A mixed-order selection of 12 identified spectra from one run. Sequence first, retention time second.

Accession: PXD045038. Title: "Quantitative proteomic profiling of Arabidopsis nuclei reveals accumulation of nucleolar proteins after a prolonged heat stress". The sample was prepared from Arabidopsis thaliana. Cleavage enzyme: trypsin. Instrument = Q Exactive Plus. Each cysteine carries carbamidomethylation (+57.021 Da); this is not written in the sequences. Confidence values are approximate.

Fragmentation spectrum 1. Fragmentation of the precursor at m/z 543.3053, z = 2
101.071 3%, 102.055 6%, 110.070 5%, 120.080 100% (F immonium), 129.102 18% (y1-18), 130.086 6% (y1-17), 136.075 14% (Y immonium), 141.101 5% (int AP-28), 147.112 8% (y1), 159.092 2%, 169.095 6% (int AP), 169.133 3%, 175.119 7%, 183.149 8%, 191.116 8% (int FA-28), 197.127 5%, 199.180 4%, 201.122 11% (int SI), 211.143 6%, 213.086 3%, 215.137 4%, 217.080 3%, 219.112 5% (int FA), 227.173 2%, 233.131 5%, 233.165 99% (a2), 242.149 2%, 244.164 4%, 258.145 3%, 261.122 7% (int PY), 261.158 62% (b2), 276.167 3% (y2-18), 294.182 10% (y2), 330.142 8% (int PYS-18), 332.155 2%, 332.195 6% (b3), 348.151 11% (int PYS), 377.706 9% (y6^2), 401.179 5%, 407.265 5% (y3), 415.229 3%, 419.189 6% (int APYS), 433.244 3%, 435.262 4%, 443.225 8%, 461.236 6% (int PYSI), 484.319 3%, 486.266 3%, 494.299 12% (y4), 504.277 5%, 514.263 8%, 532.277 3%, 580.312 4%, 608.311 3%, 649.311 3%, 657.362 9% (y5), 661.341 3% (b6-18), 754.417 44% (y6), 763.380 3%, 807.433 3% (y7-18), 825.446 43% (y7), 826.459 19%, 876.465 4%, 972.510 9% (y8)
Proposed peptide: LFAPYSIFK
Confidence in the match: 0.99
Also possible: none found
RT: 50.1 min

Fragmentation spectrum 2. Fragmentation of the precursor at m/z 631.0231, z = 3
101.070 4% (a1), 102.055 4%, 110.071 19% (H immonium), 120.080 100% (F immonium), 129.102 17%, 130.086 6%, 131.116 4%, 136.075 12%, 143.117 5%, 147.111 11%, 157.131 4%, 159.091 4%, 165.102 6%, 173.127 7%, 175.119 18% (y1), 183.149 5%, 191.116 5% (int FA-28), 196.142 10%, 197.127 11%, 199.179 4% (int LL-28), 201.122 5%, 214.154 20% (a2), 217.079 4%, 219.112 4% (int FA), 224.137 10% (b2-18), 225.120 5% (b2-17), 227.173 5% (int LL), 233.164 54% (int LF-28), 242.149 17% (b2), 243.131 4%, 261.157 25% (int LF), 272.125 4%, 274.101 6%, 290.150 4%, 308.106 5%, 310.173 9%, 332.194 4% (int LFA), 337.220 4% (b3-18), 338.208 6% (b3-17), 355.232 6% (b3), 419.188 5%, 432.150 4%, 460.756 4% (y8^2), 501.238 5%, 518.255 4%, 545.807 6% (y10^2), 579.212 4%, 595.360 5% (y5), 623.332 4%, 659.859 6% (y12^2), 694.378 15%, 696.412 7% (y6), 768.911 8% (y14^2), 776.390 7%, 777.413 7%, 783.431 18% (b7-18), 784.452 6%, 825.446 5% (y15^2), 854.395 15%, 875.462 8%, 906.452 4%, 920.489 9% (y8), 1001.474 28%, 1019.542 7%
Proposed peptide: QLLFALDGLHSTGIIHR
Confidence in the match: 0.99
Also possible: none found
RT: 48.0 min

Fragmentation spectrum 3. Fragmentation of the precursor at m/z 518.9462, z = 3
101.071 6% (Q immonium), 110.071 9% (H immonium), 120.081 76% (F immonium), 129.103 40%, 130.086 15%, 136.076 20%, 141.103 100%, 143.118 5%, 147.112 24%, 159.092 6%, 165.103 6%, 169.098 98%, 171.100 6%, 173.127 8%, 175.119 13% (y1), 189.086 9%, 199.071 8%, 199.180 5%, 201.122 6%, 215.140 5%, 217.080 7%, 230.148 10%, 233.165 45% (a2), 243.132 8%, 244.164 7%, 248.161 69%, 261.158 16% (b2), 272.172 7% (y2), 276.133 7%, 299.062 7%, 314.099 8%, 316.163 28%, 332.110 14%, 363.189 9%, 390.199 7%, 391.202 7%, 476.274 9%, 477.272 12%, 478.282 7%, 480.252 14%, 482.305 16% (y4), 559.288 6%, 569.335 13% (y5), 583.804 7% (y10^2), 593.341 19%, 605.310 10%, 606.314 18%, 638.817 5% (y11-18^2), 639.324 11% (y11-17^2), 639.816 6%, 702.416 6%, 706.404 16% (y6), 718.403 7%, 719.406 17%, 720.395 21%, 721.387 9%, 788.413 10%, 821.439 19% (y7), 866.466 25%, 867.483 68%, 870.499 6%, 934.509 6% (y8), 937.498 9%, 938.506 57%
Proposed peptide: IFQTMIDHSPLPR
Confidence in the match: 0.90
Also possible: none found
RT: 35.6 min

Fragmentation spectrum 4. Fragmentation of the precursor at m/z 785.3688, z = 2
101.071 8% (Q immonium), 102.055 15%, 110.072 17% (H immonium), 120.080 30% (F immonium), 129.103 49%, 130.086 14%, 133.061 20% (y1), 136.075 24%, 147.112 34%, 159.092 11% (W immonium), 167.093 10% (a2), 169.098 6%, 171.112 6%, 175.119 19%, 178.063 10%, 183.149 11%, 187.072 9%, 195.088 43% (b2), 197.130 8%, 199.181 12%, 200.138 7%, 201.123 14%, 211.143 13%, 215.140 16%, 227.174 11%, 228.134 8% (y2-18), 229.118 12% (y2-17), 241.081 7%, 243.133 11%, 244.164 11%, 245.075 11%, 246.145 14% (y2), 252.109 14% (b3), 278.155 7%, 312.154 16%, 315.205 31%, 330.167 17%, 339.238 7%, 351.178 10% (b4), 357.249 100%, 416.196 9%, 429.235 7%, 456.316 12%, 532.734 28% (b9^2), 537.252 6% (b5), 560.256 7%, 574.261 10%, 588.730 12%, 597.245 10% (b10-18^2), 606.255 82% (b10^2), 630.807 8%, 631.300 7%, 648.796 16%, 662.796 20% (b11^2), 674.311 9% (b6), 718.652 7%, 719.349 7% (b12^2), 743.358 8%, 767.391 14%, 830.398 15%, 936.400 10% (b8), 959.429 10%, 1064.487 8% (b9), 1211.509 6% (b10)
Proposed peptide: GHGVWHFDQM[+15.9949]LLN
Confidence in the match: 0.99
Also possible: none found
RT: 37.4 min

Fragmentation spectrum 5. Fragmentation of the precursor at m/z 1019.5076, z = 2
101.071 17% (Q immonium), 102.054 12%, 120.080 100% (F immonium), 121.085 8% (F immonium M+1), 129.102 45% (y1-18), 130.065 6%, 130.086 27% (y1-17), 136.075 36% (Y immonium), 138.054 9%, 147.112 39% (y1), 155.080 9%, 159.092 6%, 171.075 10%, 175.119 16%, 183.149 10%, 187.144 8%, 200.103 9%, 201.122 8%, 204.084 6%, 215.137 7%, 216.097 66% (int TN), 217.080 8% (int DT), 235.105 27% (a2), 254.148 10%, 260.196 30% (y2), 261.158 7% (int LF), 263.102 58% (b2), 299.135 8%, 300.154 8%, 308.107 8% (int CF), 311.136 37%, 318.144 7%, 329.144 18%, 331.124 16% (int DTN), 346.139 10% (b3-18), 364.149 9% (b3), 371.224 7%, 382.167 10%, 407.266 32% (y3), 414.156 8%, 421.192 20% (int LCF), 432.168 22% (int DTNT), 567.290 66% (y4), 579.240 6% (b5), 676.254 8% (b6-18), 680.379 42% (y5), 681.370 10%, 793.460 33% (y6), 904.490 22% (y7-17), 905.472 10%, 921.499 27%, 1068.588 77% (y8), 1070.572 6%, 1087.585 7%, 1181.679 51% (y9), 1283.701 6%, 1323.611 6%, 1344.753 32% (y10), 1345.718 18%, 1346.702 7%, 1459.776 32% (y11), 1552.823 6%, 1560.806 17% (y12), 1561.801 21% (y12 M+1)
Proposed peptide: FDTNTDYLFQLLCFLK
Confidence in the match: 0.99
Also possible: none found
RT: 85.7 min

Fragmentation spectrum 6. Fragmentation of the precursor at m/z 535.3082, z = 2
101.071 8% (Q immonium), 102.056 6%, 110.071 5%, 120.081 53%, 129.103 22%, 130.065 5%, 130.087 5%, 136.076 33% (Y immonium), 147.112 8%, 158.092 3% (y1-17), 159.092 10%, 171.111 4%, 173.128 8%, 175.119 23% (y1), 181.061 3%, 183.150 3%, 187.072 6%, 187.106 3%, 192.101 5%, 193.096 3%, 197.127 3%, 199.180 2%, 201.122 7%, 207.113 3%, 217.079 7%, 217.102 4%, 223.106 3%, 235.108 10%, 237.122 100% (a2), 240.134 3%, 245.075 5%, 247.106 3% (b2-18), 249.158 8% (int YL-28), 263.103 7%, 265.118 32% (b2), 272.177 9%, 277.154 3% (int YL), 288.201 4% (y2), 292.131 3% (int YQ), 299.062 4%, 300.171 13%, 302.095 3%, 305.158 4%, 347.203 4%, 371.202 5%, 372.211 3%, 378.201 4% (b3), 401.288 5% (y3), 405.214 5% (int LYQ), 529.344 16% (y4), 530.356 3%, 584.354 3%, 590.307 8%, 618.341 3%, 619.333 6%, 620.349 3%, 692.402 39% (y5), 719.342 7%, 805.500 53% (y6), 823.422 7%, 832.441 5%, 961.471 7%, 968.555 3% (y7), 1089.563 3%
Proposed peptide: TYLYQILR
Confidence in the match: 0.99
Also possible: none found
RT: 41.1 min

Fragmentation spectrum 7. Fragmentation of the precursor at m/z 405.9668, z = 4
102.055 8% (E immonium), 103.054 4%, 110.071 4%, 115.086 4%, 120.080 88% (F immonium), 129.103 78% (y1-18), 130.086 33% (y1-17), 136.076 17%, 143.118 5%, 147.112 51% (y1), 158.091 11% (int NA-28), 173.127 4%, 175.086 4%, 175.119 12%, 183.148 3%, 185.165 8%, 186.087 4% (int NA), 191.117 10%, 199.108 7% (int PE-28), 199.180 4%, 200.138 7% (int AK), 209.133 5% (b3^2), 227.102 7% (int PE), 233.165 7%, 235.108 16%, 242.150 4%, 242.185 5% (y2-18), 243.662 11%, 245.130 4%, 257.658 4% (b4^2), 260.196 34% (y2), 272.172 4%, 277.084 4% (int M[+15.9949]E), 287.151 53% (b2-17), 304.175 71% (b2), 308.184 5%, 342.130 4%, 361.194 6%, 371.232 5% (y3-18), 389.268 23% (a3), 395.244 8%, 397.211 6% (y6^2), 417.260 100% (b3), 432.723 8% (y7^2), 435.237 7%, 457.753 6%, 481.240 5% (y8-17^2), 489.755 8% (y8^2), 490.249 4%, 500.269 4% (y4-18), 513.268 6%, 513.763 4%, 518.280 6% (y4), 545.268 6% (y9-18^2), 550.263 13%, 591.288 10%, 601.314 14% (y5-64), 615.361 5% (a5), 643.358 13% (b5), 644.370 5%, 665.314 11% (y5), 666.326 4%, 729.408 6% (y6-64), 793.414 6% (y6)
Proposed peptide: FRLPENAKM[+15.9949]EEIK
Confidence in the match: 0.99
Also possible: none found
RT: 19.4 min

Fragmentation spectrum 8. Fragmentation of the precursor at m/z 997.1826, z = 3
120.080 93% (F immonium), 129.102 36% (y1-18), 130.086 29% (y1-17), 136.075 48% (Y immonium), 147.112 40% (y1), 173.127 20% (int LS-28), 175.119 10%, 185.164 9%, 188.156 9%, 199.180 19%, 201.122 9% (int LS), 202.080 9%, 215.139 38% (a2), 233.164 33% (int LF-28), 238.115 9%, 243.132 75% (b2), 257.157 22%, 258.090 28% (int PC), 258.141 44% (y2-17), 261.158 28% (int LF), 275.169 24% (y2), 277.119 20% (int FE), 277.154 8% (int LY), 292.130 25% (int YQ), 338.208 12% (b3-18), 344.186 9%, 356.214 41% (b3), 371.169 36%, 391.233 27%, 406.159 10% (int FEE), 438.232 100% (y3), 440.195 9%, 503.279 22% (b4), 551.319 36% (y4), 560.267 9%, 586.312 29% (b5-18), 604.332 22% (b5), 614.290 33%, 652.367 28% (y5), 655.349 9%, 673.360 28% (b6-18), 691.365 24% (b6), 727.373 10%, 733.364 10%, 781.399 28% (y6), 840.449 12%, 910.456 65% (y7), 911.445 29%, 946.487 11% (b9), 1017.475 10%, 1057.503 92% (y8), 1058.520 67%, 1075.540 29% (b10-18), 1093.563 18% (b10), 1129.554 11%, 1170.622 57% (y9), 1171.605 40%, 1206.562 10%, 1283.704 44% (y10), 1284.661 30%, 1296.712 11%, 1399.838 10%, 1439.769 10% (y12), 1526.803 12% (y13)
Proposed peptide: ELLFTSPGTFPCLSGVILFEETLYQK
Confidence in the match: 0.99
Also possible: none found
RT: 84.6 min

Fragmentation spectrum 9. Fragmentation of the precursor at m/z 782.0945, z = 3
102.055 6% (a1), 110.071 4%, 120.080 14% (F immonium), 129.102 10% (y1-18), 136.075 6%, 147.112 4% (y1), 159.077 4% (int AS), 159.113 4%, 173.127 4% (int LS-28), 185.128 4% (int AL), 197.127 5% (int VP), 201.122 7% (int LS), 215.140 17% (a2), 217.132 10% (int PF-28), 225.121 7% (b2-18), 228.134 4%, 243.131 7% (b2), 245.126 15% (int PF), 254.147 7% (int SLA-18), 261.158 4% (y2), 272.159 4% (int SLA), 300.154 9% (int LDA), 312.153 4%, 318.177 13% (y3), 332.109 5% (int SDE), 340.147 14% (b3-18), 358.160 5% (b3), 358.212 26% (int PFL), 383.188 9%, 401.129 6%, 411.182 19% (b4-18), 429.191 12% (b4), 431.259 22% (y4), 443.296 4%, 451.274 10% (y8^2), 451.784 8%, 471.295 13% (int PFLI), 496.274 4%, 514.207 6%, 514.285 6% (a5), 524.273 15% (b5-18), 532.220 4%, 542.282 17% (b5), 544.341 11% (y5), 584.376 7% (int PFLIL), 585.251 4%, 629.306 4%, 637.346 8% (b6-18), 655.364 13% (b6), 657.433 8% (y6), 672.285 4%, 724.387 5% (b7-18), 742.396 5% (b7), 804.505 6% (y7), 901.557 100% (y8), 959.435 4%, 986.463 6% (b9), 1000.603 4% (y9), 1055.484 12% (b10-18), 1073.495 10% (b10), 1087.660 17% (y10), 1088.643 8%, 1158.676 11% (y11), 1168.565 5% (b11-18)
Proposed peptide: ELDALLSDESLASVPFLILGNK
Confidence in the match: 0.99
Also possible: none found
RT: 80.1 min

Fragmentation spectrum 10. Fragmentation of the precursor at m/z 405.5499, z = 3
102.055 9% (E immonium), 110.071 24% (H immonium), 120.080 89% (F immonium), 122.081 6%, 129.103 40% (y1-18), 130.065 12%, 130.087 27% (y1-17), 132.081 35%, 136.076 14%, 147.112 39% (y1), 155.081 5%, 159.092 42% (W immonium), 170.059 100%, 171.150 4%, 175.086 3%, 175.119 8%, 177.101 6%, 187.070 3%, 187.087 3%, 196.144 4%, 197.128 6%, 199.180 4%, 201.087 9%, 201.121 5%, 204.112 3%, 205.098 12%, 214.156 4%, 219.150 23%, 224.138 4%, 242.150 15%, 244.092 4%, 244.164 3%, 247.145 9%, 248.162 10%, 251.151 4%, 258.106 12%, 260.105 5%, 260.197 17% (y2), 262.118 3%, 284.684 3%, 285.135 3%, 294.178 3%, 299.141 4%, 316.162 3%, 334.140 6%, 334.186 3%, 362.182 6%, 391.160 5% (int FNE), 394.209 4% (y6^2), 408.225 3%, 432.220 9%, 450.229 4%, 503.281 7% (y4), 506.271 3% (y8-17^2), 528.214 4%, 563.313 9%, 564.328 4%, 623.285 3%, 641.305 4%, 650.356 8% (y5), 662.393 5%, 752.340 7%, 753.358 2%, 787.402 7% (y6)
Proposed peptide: WQLHFNEIK
Confidence in the match: 0.99
Also possible: none found
RT: 34.4 min

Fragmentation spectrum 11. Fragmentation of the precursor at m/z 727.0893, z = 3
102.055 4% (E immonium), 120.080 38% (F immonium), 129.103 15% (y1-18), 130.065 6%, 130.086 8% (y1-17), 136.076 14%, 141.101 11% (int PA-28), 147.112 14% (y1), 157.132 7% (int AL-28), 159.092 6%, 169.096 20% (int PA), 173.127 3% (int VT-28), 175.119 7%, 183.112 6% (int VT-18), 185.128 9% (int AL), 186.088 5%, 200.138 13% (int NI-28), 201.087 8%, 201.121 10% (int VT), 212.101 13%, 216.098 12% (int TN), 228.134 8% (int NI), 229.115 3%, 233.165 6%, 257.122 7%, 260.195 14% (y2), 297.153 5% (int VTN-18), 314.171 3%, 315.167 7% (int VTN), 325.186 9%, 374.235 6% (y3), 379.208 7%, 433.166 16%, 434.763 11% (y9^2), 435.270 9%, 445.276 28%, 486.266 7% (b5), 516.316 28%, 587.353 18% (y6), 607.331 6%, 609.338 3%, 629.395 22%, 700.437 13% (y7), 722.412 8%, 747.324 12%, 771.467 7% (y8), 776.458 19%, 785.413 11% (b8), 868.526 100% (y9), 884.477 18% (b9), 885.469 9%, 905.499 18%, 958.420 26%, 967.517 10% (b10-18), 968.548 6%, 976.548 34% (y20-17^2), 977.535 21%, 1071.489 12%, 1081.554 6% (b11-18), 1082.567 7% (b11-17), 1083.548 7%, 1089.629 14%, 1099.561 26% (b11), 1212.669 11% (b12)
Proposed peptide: IPAGFLEGVTNIVPALGGVNLK
Confidence in the match: 0.99
Also possible: none found
RT: 71.7 min

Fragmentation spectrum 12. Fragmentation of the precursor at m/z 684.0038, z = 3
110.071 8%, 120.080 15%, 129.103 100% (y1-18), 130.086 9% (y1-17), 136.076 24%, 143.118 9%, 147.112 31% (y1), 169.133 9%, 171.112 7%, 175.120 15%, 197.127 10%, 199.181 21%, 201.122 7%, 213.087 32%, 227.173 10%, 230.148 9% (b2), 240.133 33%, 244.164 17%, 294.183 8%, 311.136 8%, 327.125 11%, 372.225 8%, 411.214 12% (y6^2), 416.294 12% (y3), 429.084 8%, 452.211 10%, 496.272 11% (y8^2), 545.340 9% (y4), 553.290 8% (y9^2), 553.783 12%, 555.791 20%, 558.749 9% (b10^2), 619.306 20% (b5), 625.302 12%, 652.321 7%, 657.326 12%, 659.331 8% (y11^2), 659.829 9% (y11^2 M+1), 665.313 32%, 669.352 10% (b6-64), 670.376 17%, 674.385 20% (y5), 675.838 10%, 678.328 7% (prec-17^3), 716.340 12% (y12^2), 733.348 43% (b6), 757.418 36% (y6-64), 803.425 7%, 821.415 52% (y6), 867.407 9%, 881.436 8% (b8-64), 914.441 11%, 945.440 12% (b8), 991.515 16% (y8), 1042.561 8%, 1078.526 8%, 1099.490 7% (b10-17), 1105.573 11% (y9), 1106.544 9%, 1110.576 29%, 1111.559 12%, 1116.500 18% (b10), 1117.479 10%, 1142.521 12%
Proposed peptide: KTM[+15.9949]EINPDNGIM[+15.9949]EELRK
Confidence in the match: 0.99
Also possible: none found
RT: 20.7 min